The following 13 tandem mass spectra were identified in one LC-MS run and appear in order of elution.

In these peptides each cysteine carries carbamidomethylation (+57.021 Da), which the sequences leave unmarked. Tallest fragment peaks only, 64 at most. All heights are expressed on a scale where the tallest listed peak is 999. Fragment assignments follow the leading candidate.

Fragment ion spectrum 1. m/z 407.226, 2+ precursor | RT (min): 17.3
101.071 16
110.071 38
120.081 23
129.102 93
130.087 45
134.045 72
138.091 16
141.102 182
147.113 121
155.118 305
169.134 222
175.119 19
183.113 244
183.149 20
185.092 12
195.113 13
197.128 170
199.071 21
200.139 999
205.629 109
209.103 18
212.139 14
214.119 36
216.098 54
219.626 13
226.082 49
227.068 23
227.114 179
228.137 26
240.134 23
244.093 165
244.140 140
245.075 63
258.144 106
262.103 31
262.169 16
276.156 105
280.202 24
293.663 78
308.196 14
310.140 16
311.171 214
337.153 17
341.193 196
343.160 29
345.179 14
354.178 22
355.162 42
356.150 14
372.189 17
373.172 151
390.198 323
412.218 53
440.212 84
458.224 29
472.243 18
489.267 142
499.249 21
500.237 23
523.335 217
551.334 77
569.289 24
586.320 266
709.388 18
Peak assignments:
| m/z | ion |
|---|---|
| 147.11 | y1 +K |
| 276.16 | y2 +E |
| 390.20 | y3 +N |
| 489.27 | y4 +V |
| 586.32 | y5 +P |
| 293.66 | y5++ |
| 228.14 | b2 +NI |
| 129.10 | y1-H2O |
| 130.09 | y1-NH3 |
| 258.14 | y2-H2O |
| 372.19 | y3-H2O |
| 373.17 | y3-NH3 |
| 472.24 | y4-NH3 |
| 569.29 | y5-NH3 |
| 200.14 | a2 |
| 169.13 | int(PV-CO) |
| 197.13 | int(PV) |
| 214.12 | int(VN) |
| 216.10 | int(NE-CO) |
| 226.08 | int(NE-H2O) |
| 244.09 | int(NE) |
| 311.17 | int(PVN) |
| 343.16 | int(VNE) |
| 440.21 | int(PVNE) |
Ranked matches: {"NIPVNEK": "99%"}

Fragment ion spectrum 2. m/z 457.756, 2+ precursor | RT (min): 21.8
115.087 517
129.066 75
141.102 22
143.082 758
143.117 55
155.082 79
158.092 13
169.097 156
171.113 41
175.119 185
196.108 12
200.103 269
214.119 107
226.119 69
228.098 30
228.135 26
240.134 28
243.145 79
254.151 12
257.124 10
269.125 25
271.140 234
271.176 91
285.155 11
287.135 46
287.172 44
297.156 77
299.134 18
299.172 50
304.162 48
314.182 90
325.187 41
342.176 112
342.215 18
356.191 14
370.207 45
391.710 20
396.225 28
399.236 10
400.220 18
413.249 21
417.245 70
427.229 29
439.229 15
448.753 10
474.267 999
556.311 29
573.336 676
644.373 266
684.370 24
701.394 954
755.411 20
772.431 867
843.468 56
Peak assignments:
| m/z | ion |
|---|---|
| 175.12 | y1 +R |
| 304.16 | y2 +E |
| 417.25 | y3 +L |
| 474.27 | y4 +G |
| 573.34 | y5 +V |
| 287.17 | y5++ |
| 644.37 | y6 +A |
| 701.39 | y7 +G |
| 772.43 | y8 +A |
| 843.47 | y9 +A |
| 143.08 | b2 +AA |
| 214.12 | b3 +A |
| 271.14 | b4 +G |
| 342.18 | b5 +A |
| 158.09 | y1-NH3 |
| 287.14 | y2-NH3 |
| 399.24 | y3-H2O |
| 400.22 | y3-NH3 |
| 556.31 | y5-NH3 |
| 684.37 | y7-NH3 |
| 755.41 | y8-NH3 |
| 196.11 | b3-H2O |
| 115.09 | a2 |
| 243.15 | a4 |
| 314.18 | a5 |
| 448.75 | prec-H2O++ |
| 129.07 | int(AG) |
| 143.12 | int(AV-CO) |
| 171.11 | int(AV) |
| 200.10 | int(AAG) |
| 228.14 | int(GAV) |
| 285.16 | int(GAVG) |
| 299.17 | int(AGAV) |
Ranked matches: {"AAAGAVGLER": "99%"}

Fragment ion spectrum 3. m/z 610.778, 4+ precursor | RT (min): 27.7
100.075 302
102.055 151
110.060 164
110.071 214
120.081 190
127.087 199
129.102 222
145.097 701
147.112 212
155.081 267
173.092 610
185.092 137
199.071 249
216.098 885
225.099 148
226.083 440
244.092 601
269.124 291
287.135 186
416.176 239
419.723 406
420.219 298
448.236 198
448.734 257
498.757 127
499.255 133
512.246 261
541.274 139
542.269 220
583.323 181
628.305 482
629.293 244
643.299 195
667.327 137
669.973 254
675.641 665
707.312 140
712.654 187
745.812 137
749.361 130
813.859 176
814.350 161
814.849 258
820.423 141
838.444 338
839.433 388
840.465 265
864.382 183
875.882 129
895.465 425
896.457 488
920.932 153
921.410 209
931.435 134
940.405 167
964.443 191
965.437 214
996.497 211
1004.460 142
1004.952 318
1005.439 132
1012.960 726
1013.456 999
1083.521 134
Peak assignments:
| m/z | ion |
|---|---|
| 147.11 | y1 +K |
| 541.27 | y4 +HEQ |
| 628.31 | y5 +S |
| 838.44 | y7 +PL |
| 419.72 | y7++ |
| 895.47 | y8 +G |
| 448.24 | y8++ |
| 996.50 | y9 +T |
| 498.76 | y9++ |
| 542.27 | y10++ +S |
| 813.86 | y14++ |
| 864.38 | y15++ +T |
| 920.93 | y16++ +L |
| 964.44 | y17++ +S |
| 643.30 | y17+++ |
| 1012.96 | y18++ +P |
| 675.64 | y18+++ |
| 173.09 | b2 +AT |
| 287.14 | b3 +N |
| 416.18 | b4 +E |
| 129.10 | y1-H2O |
| 820.42 | y7-H2O |
| 1004.46 | y18-NH3++ |
| 155.08 | b2-H2O |
| 269.12 | b3-H2O |
| 145.10 | a2 |
| 185.09 | int(PS) |
| 216.10 | int(TN) |
| 225.10 | int(SH) |
| 226.08 | int(NE-H2O) |
| 244.09 | int(NE) |
| 667.33 | int(PSLTHM) |
| 102.06 | Imm-E |
| 110.07 | Imm-H |
| 499.26 | y9++ iso1 |
| 1013.46 | y18++ iso1 |
Ranked matches: {"ATNEPSLTHMDCSTGPLSHEQK": "99%"}

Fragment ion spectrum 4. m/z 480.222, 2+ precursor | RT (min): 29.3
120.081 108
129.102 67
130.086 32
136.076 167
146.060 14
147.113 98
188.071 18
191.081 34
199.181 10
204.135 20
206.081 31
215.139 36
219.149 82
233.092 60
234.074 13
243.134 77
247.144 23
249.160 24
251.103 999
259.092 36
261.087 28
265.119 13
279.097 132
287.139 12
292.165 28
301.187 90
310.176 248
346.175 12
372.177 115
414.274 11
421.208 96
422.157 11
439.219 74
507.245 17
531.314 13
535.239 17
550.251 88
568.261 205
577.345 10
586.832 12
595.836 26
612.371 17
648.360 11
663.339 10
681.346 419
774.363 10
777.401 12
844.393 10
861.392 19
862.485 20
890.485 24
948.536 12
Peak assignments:
| m/z | ion |
|---|---|
| 147.11 | y1 +K |
| 310.18 | y2 +Y |
| 439.22 | y3 +E |
| 568.26 | y4 +E |
| 681.35 | y5 +L |
| 279.10 | b2 +DY |
| 129.10 | y1-H2O |
| 130.09 | y1-NH3 |
| 292.17 | y2-H2O |
| 421.21 | y3-H2O |
| 550.25 | y4-H2O |
| 663.34 | y5-H2O |
| 261.09 | b2-H2O |
| 251.10 | a2 |
| 215.14 | int(LE-CO) |
| 243.13 | int(LE) |
| 259.09 | int(EE) |
| 372.18 | int(LEE) |
| 422.16 | int(EEY) |
| 535.24 | int(YLEE) |
| 136.08 | Imm-Y |
Ranked matches: {"DYLEEYK": "99%"}

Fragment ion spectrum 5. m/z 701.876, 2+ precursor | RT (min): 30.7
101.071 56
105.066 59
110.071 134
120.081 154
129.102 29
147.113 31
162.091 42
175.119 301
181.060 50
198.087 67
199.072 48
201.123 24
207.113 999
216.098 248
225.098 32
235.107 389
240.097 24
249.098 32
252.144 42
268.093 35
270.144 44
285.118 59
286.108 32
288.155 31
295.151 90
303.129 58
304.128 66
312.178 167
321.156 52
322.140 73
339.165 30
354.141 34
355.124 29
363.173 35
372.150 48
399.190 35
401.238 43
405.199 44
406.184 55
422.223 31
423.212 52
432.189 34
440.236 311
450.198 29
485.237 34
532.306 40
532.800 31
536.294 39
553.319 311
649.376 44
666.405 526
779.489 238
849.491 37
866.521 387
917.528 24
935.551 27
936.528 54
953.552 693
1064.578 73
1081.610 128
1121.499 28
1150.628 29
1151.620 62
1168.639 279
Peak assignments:
| m/z | ion |
|---|---|
| 175.12 | y1 +R |
| 312.18 | y2 +H |
| 440.24 | y3 +Q |
| 553.32 | y4 +I |
| 666.41 | y5 +L |
| 779.49 | y6 +I |
| 866.52 | y7 +S |
| 953.55 | y8 +S |
| 1081.61 | y9 +Q |
| 1168.64 | y10 +S |
| 235.11 | b2 +SF |
| 322.14 | b3 +S |
| 450.20 | b4 +Q |
| 295.15 | y2-NH3 |
| 422.22 | y3-H2O |
| 423.21 | y3-NH3 |
| 536.29 | y4-NH3 |
| 649.38 | y5-NH3 |
| 849.49 | y7-NH3 |
| 936.53 | y8-NH3 |
| 1064.58 | y9-NH3 |
| 532.31 | y9-H2O++ |
| 532.80 | y9-NH3++ |
| 1150.63 | y10-H2O |
| 1151.62 | y10-NH3 |
| 304.13 | b3-H2O |
| 432.19 | b4-H2O |
| 207.11 | a2 |
| 198.09 | int(SQ-H2O) |
| 201.12 | int(SI) |
| 216.10 | int(SQ) |
| 270.14 | int(SSI-H2O) |
| 285.12 | int(SQS-H2O) |
| 288.16 | int(SSI) |
| 303.13 | int(SQS) |
| 401.24 | int(SSIL) |
| 101.07 | Imm-Q |
| 110.07 | Imm-H |
| 120.08 | Imm-F |
Ranked matches: {"SFSQSSILIQHR": "99%"}

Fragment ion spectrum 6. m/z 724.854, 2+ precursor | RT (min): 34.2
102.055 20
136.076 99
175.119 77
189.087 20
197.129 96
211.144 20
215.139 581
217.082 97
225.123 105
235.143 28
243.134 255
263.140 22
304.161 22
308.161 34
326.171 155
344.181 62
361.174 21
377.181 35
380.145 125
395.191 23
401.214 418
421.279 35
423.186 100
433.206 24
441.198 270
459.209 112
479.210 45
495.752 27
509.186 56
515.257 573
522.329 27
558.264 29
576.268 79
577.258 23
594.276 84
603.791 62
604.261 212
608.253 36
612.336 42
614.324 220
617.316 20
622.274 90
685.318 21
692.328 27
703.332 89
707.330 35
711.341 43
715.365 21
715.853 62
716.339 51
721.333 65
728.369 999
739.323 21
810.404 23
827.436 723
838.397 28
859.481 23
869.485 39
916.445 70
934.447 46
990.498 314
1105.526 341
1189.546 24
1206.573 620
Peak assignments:
| m/z | ion |
|---|---|
| 175.12 | y1 +R |
| 304.16 | y2 +E |
| 401.21 | y3 +P |
| 515.26 | y4 +N |
| 614.32 | y5 +V |
| 728.37 | y6 +N |
| 827.44 | y7 +V |
| 990.50 | y8 +Y |
| 495.75 | y8++ |
| 1105.53 | y9 +D |
| 1206.57 | y10 +T |
| 603.79 | y10++ |
| 243.13 | b2 +EI |
| 344.18 | b3 +T |
| 459.21 | b4 +D |
| 622.27 | b5 +Y |
| 721.33 | b6 +V |
| 934.45 | b8 +NV |
| 711.34 | y6-NH3 |
| 810.40 | y7-NH3 |
| 1189.55 | y10-NH3 |
| 225.12 | b2-H2O |
| 326.17 | b3-H2O |
| 441.20 | b4-H2O |
| 604.26 | b5-H2O |
| 703.33 | b6-H2O |
| 916.45 | b8-H2O |
| 102.06 | a1 |
| 215.14 | a2 |
| 594.28 | a5 |
| 715.85 | prec-H2O++ |
| 716.34 | prec-NH3++ |
| 189.09 | int(TD-CO) |
| 217.08 | int(TD) |
| 235.14 | int(YV-CO) |
| 263.14 | int(YV) |
| 377.18 | int(YVN) |
| 380.15 | int(TDY) |
| 479.21 | int(TDYV) |
| 136.08 | Imm-Y |
Ranked matches: {"EITDYVNVNPER": "99%"}

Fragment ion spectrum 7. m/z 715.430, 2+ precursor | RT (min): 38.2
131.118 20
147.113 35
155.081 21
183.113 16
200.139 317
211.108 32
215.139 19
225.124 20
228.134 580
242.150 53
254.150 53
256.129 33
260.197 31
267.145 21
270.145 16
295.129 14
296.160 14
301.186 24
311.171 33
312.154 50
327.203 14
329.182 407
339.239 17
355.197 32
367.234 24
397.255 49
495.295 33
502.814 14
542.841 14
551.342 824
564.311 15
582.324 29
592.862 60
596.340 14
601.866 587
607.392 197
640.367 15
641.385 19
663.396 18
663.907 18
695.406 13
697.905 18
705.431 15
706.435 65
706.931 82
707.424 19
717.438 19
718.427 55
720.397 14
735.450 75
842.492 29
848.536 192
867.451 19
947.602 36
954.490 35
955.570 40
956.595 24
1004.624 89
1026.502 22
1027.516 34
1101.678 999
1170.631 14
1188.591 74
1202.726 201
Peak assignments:
| m/z | ion |
|---|---|
| 147.11 | y1 +K |
| 260.20 | y2 +I |
| 397.26 | y3 +H |
| 607.39 | y5 +PL |
| 735.45 | y6 +Q |
| 848.54 | y7 +I |
| 947.60 | y8 +V |
| 1004.62 | y9 +G |
| 502.81 | y9++ |
| 1101.68 | y10 +P |
| 551.34 | y10++ |
| 1202.73 | y11 +T |
| 601.87 | y11++ |
| 228.13 | b2 +NI |
| 329.18 | b3 +T |
| 582.32 | b6 +PGV |
| 695.41 | b7 +I |
| 718.43 | y6-NH3 |
| 592.86 | y11-H2O++ |
| 211.11 | b2-NH3 |
| 311.17 | b3-H2O |
| 312.15 | b3-NH3 |
| 564.31 | b6-H2O |
| 200.14 | a2 |
| 301.19 | a3 |
| 155.08 | int(PG) |
| 215.14 | int(IT) |
| 242.15 | int(IQ) |
| 254.15 | int(PGV) |
| 256.13 | int(TPG) |
| 355.20 | int(TPGV) |
| 367.23 | int(PGVI) |
| 495.30 | int(PGVIQ) |
Ranked matches: {"NITPGVIQPLHIK": "99%"}

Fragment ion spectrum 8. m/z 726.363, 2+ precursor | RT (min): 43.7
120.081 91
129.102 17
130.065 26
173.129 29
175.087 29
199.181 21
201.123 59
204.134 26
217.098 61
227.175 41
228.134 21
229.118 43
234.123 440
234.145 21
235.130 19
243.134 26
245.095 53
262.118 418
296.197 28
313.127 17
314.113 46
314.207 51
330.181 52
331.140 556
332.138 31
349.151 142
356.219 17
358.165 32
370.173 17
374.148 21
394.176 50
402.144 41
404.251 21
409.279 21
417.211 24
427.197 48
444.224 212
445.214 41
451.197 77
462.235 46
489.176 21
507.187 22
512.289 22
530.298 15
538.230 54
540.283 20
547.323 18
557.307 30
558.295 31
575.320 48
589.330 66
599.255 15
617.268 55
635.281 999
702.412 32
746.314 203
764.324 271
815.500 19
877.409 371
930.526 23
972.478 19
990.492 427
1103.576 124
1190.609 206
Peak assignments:
| m/z | ion |
|---|---|
| 234.15 | y2 +SK |
| 394.18 | y3 +C |
| 451.20 | y4 +G |
| 538.23 | y5 +S |
| 635.28 | y6 +P |
| 764.32 | y7 +E |
| 877.41 | y8 +L |
| 990.49 | y9 +L |
| 1103.58 | y10 +I |
| 1190.61 | y11 +S |
| 262.12 | b2 +NF |
| 349.15 | b3 +S |
| 462.24 | b4 +I |
| 575.32 | b5 +L |
| 129.10 | y1-H2O |
| 617.27 | y6-H2O |
| 746.31 | y7-H2O |
| 374.15 | y7-NH3++ |
| 972.48 | y9-H2O |
| 245.10 | b2-NH3 |
| 331.14 | b3-H2O |
| 444.22 | b4-H2O |
| 557.31 | b5-H2O |
| 558.30 | b5-NH3 |
| 234.12 | a2 |
| 547.32 | a5 |
| 173.13 | int(SI-CO) |
| 199.18 | int(IL-CO) |
| 201.12 | int(SI) |
| 227.18 | int(IL) |
| 243.13 | int(LE) |
| 296.20 | int(SIL-H2O) |
| 314.21 | int(SIL) |
| 356.22 | int(LLE) |
| 402.14 | int(PSGC) |
| 489.18 | int(PSGCS) |
| 120.08 | Imm-F |
Ranked matches: {"NFSILLEPSGCSK": "99%"}

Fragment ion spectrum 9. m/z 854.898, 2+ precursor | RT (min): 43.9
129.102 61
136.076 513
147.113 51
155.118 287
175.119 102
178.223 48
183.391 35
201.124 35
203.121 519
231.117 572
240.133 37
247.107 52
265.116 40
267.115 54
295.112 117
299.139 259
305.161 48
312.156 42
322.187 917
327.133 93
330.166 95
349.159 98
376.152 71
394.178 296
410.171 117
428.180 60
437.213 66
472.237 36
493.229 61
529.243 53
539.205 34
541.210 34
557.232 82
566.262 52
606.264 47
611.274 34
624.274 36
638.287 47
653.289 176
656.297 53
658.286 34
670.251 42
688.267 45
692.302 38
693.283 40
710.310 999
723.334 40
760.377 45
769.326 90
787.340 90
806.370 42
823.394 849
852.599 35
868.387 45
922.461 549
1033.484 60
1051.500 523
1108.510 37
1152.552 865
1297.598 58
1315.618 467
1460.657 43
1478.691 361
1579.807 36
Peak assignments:
| m/z | ion |
|---|---|
| 175.12 | y1 +R |
| 322.19 | y2 +F |
| 437.21 | y3 +D |
| 566.26 | y4 +E |
| 653.29 | y5 +S |
| 710.31 | y6 +G |
| 823.39 | y7 +I |
| 922.46 | y8 +V |
| 1051.50 | y9 +E |
| 1152.55 | y10 +T |
| 1315.62 | y11 +Y |
| 1478.69 | y12 +Y |
| 231.12 | b2 +VM |
| 394.18 | b3 +Y |
| 658.29 | b5 +YT |
| 787.34 | b6 +E |
| 305.16 | y2-NH3 |
| 692.30 | y6-H2O |
| 693.28 | y6-NH3 |
| 806.37 | y7-NH3 |
| 1033.48 | y9-H2O |
| 1297.60 | y11-H2O |
| 1460.66 | y12-H2O |
| 769.33 | b6-H2O |
| 868.39 | b7-H2O |
| 203.12 | a2 |
| 247.11 | int(YT-H2O) |
| 265.12 | int(YT) |
| 267.12 | int(MY-CO) |
| 295.11 | int(MY) |
| 299.14 | int(YY-CO) |
| 312.16 | int(TEV-H2O) |
| 327.13 | int(YY) |
| 330.17 | int(TEV) |
| 410.17 | int(YYT-H2O) |
| 428.18 | int(YYT) |
| 493.23 | int(YTEV) |
| 136.08 | Imm-Y |
Ranked matches: {"VMYYTEVIGSEDFR": "99%"}

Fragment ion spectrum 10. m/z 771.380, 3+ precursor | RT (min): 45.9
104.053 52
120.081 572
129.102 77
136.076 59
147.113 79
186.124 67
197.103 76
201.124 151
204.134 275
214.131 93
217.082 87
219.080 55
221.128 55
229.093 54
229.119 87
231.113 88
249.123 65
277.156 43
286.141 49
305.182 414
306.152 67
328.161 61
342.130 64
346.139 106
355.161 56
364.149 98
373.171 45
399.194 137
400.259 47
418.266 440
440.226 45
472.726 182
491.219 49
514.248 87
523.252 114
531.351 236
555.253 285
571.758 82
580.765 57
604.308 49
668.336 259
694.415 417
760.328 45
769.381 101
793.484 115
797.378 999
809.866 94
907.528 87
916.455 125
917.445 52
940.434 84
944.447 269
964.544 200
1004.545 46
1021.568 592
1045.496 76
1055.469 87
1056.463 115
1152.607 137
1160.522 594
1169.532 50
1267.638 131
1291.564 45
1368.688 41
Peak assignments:
| m/z | ion |
|---|---|
| 147.11 | y1 +K |
| 204.13 | y2 +G |
| 305.18 | y3 +T |
| 418.27 | y4 +L |
| 531.35 | y5 +I |
| 694.42 | y6 +Y |
| 793.48 | y7 +V |
| 907.53 | y8 +N |
| 964.54 | y9 +G |
| 1021.57 | y10 +G |
| 1152.61 | y11 +M |
| 1267.64 | y12 +D |
| 1368.69 | y13 +T |
| 214.13 | b2 +GR |
| 440.23 | b4 +PE |
| 555.25 | b5 +D |
| 668.34 | b6 +L |
| 797.38 | b7 +E |
| 399.19 | b7++ |
| 944.45 | b8 +F |
| 472.73 | b8++ |
| 1045.50 | b9 +T |
| 523.25 | b9++ |
| 1160.52 | b10 +D |
| 580.77 | b10++ |
| 1291.56 | b11 +M |
| 760.33 | b14++ +GGN |
| 809.87 | b15++ +V |
| 129.10 | y1-H2O |
| 186.12 | y2-H2O |
| 400.26 | y4-H2O |
| 201.12 | y4-NH3++ |
| 1004.55 | y10-NH3 |
| 197.10 | b2-NH3 |
| 514.25 | b9-H2O++ |
| 571.76 | b10-H2O++ |
| 769.38 | a7 |
| 916.46 | a8 |
| 217.08 | int(TD) |
| 221.13 | int(FT-CO) |
| 229.09 | int(GGN) |
| 229.12 | int(DL) |
| 231.11 | int(FT-H2O) |
| 249.12 | int(FT) |
| 277.16 | int(YI) |
| 328.16 | int(GGNV) |
| 342.13 | int(PED) |
| 346.14 | int(FTD-H2O) |
| 364.15 | int(FTD) |
| 104.05 | Imm-M |
| 120.08 | Imm-F |
| 136.08 | Imm-Y |
Ranked matches: {"GRPEDLEFTDMGGNVYILTGK": "99%"}

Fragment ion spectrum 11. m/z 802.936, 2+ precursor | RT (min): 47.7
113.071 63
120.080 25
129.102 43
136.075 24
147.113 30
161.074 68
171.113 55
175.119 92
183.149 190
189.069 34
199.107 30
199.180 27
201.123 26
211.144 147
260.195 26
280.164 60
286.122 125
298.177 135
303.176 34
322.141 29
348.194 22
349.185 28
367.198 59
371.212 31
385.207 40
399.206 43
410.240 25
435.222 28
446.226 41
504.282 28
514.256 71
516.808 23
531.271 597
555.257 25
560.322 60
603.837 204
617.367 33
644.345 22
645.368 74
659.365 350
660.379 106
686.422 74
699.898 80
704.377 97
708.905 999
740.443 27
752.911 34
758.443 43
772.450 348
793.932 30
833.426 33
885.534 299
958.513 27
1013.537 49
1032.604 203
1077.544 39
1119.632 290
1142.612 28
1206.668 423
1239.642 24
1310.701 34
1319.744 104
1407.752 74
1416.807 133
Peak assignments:
| m/z | ion |
|---|---|
| 175.12 | y1 +R |
| 303.18 | y2 +Q |
| 531.27 | y4 +PM |
| 659.37 | y5 +K |
| 772.45 | y6 +L |
| 885.53 | y7 +L |
| 1032.60 | y8 +F |
| 516.81 | y8++ |
| 1119.63 | y9 +S |
| 560.32 | y9++ |
| 1206.67 | y10 +S |
| 603.84 | y10++ |
| 1319.74 | y11 +L |
| 660.38 | y11++ |
| 1416.81 | y12 +P |
| 708.91 | y12++ |
| 189.07 | b2 +GM |
| 286.12 | b3 +P |
| 399.21 | b4 +L |
| 833.43 | b8 |
| 699.90 | y12-H2O++ |
| 555.26 | b6-H2O |
| 161.07 | a2 |
| 371.21 | a4 |
| 793.93 | prec-H2O++ |
| 183.15 | int(PL-CO) |
| 201.12 | int(LS) |
| 211.14 | int(PL) |
| 280.16 | int(PLS-H2O) |
| 298.18 | int(PLS) |
| 322.14 | int(SSF) |
| 348.19 | int(SFL) |
| 385.21 | int(PLSS) |
| 435.22 | int(LSSF) |
| 120.08 | Imm-F |
Ranked matches: {"GMPLSSFLLKPMQR": "99%"}

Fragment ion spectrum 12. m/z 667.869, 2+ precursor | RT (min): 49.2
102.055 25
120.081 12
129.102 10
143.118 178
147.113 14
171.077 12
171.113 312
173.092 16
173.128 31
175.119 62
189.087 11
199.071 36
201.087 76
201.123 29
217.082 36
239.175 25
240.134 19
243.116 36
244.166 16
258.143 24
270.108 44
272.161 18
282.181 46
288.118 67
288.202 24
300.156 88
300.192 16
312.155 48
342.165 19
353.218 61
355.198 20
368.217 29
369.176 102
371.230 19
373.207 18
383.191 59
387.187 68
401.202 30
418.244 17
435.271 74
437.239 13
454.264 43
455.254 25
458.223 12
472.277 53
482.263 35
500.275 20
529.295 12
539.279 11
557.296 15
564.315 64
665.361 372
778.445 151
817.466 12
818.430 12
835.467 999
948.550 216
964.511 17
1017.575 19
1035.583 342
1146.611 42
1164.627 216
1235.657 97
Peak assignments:
| m/z | ion |
|---|---|
| 175.12 | y1 +R |
| 288.20 | y2 +L |
| 435.27 | y3 +F |
| 564.32 | y4 +E |
| 665.36 | y5 +T |
| 778.45 | y6 +I |
| 835.47 | y7 +G |
| 948.55 | y8 +L |
| 1035.58 | y9 +S |
| 1164.63 | y10 +E |
| 1235.66 | y11 +A |
| 171.11 | b2 +VA |
| 300.16 | b3 +E |
| 387.19 | b4 +S |
| 500.28 | b5 +L |
| 557.30 | b6 +G |
| 1017.58 | y9-H2O |
| 1146.61 | y10-H2O |
| 369.18 | b4-H2O |
| 482.26 | b5-H2O |
| 539.28 | b6-H2O |
| 143.12 | a2 |
| 272.16 | a3 |
| 472.28 | a5 |
| 529.30 | a6 |
| 173.09 | int(AE-CO) |
| 173.13 | int(SL-CO) |
| 189.09 | int(ES-CO) |
| 199.07 | int(ES-H2O) |
| 201.09 | int(AE) |
| 201.12 | int(SL) |
| 217.08 | int(ES) |
| 240.13 | int(SLG-H2O) |
| 258.14 | int(SLG) |
| 270.11 | int(AES-H2O) |
| 288.12 | int(AES) |
| 371.23 | int(SLGI) |
| 401.20 | int(AESL) |
| 102.06 | Imm-E |
| 120.08 | Imm-F |
Ranked matches: {"VAESLGITEFLR": "99%"}

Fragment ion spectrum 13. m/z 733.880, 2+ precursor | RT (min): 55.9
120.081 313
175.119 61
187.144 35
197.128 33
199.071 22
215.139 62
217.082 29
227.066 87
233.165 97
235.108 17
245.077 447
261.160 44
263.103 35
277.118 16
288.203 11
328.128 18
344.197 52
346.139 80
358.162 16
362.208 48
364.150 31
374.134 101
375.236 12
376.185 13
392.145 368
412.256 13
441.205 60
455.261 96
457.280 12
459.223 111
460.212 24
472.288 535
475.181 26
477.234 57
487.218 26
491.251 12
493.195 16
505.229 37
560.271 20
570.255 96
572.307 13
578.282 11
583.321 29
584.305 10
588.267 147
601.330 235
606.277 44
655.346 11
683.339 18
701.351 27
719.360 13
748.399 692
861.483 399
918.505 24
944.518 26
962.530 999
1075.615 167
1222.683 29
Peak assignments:
| m/z | ion |
|---|---|
| 175.12 | y1 +R |
| 288.20 | y2 +L |
| 375.24 | y3 +S |
| 472.29 | y4 +P |
| 601.33 | y5 +E |
| 748.40 | y6 +F |
| 861.48 | y7 +L |
| 962.53 | y8 +T |
| 1075.62 | y9 +I |
| 1222.68 | y10 +F |
| 245.08 | b2 +ED |
| 392.15 | b3 +F |
| 505.23 | b4 +I |
| 606.28 | b5 +T |
| 719.36 | b6 +L |
| 455.26 | y4-NH3 |
| 583.32 | y5-H2O |
| 584.31 | y5-NH3 |
| 944.52 | y8-H2O |
| 227.07 | b2-H2O |
| 374.13 | b3-H2O |
| 487.22 | b4-H2O |
| 588.27 | b5-H2O |
| 701.35 | b6-H2O |
| 217.08 | a2 |
| 364.15 | a3 |
| 477.23 | a4 |
| 578.28 | a5 |
| 187.14 | int(IT-CO) |
| 197.13 | int(IT-H2O) |
| 215.14 | int(IT) |
| 233.17 | int(FI-CO) |
| 235.11 | int(DF-CO) |
| 261.16 | int(FI) |
| 263.10 | int(DF) |
| 277.12 | int(FE) |
| 344.20 | int(FIT-H2O) |
| 362.21 | int(FIT) |
| 376.19 | int(DFI) |
| 491.25 | int(TLFE) |
| 120.08 | Imm-F |
Ranked matches: {"EDFITLFEPSLR": "99%"}

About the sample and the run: MS2 fragmentation method: HCD. Source: synthetic peptides.